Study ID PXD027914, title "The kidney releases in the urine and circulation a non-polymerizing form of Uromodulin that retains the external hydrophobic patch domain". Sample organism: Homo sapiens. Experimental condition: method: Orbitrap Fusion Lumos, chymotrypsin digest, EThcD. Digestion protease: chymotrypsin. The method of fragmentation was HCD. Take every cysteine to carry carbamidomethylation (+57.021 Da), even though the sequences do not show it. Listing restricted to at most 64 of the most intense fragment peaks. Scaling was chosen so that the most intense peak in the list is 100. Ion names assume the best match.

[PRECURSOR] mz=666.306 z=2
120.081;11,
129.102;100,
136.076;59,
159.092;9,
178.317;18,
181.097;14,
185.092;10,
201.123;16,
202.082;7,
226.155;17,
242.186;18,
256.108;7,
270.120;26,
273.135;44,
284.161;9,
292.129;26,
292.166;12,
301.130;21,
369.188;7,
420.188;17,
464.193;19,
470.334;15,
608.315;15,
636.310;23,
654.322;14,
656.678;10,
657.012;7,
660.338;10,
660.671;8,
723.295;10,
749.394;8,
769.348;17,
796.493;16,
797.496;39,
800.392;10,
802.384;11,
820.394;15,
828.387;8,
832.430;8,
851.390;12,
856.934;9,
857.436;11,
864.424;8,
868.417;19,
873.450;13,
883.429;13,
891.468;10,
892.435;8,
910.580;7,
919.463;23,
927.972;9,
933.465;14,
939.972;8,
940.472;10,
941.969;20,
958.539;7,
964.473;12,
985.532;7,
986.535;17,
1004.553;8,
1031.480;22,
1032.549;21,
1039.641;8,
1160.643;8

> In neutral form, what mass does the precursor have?
(m/z − 1.00728) × 2 = 1330.597 Da.

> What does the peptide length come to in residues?
The peptide has 11 residues.

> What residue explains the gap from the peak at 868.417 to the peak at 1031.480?
Here the gap is 163.063, a match for tyrosine (Y) with its residue mass of 163.063.

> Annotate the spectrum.
y2 270.12; y3 369.19; y6 654.32; y7 769.35; y8 868.42; y9 1031.48; b2 301.13; b3 464.19; y6-H2O 636.31; y8-NH3 851.39; a2 273.14; imm. Y 136.08; imm. W 159.09

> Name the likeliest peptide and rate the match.
NWYVDGVEVHN
Match confidence: secure